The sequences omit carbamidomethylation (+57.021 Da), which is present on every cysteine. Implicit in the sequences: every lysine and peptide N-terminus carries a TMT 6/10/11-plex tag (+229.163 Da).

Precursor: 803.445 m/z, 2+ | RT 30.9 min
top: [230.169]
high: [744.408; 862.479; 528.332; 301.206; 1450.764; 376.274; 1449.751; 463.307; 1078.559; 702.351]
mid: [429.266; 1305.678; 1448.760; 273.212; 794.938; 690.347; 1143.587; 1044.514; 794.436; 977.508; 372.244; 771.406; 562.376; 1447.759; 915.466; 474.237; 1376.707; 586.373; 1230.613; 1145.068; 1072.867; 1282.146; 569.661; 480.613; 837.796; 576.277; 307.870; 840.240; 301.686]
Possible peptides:
1) AAGVTDGNEVSK | 0.99
Calculated monoisotopic mass: 1604.8775 Da
Backbone bonds with an ion: 10 of 11
Protein: HIT domain-containing protein (SPAG8, A0ABI7X542)
Location: 63-74
Protein's organism: Felis catus
Peptide ends: one end was not made by the enzyme
Peak identities: {"whole tag": 230.17, "b6": 744.41, "y6": 862.48, "b4": 528.33, "b1": 301.21, "y1": 376.27, "y2": 463.31, "y8": 1078.56, "b3": 429.27, "y11": 1305.68, "a1": 273.21, "precursor-17^2": 794.94, "b10": 1143.59, "b9": 1044.51, "precursor-18^2": 794.44, "y7": 977.51, "b2": 372.24, "y3": 562.38, "b8": 915.47, "b11": 1230.61}

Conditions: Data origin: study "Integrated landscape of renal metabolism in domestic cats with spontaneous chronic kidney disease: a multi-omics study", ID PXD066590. The biological source of the sample is Felis catus. The sample: material: kidney cortex. The protease here was trypsin. Data were collected on Orbitrap Fusion Lumos.